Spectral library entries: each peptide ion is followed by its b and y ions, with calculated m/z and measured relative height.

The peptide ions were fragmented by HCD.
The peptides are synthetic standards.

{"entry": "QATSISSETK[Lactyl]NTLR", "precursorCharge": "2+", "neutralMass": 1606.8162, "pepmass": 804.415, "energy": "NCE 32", "mz_values": [175.119, 200.103, 288.203, 301.151, 388.183, 389.251, 501.267, 503.294, 510.770, 553.272, 588.299, 610.828, 654.344, 675.331, 703.410, 704.868, 717.360, 804.457, 905.421, 933.500, 1020.532, 1105.537, 1107.564, 1220.648, 1307.680, 1408.728, 1479.765], "intensity_values": [14, 29, 5, 11, 6, 5, 2, 7, 1, 3, 1, 1, 1, 1, 7, 1, 1, 93, 1, 16, 33, 1, 100, 18, 18, 21, 2], "label": ["y1", "b2", "y2", "b3", "b4", "y3", "b5", "y4", "y8²⁺", "b10²⁺", "b6", "y10²⁺", "y11²⁺", "b7", "y5", "y12²⁺", "b13²⁺", "y6", "b9", "y7", "y8", "b10", "y9", "y10", "y11", "y12", "y13"]}

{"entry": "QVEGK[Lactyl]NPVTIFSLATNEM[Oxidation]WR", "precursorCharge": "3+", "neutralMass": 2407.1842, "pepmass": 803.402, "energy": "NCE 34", "mz_values": [175.119, 228.134, 357.177, 361.198, 364.682, 413.209, 414.198, 462.743, 508.234, 513.267, 614.314, 637.276, 728.357, 751.319, 852.367, 923.404, 1025.526, 1026.515, 1036.488, 1123.520, 1138.610, 1270.589, 1484.720], "intensity_values": [50, 17, 10, 9, 11, 16, 15, 21, 15, 18, 18, 12, 74, 37, 74, 100, 17, 13, 30, 44, 13, 28, 21], "label": ["y1", "b2", "b3", "y2", "b6²⁺", "b7²⁺", "b4", "b8²⁺", "y3", "b9²⁺", "b5", "y4", "b6", "y5", "y6", "y7", "b9", "y17²⁺", "y8", "y9", "b10", "y10", "y12"]}

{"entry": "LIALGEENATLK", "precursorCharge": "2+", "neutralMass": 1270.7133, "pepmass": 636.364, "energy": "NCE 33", "mz_values": [147.113, 227.175, 260.197, 298.213, 338.187, 361.245, 411.297, 432.282, 487.761, 546.325, 579.822, 675.367, 804.410, 861.431, 974.515, 1045.552, 1158.636], "intensity_values": [8, 75, 4, 49, 1, 11, 1, 7, 4, 10, 1, 13, 12, 93, 41, 100, 5], "label": ["y1", "b2", "y2", "b3", "y6²⁺", "y3", "b4", "y4", "y9²⁺", "y5", "y11²⁺", "y6", "y7", "y8", "y9", "y10", "y11"]}

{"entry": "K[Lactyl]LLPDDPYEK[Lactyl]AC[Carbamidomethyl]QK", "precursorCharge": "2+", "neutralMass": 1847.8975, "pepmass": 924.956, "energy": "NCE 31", "mz_values": [147.113, 275.171, 314.207, 427.292, 524.344, 605.774, 711.814, 754.398, 787.874, 1414.710, 1574.741], "intensity_values": [8, 4, 100, 90, 1, 2, 1, 3, 1, 1, 2], "label": ["y1", "y2", "b2", "b3", "b4", "y9²⁺", "y11²⁺", "b6", "b12²⁺", "b11", "b12"]}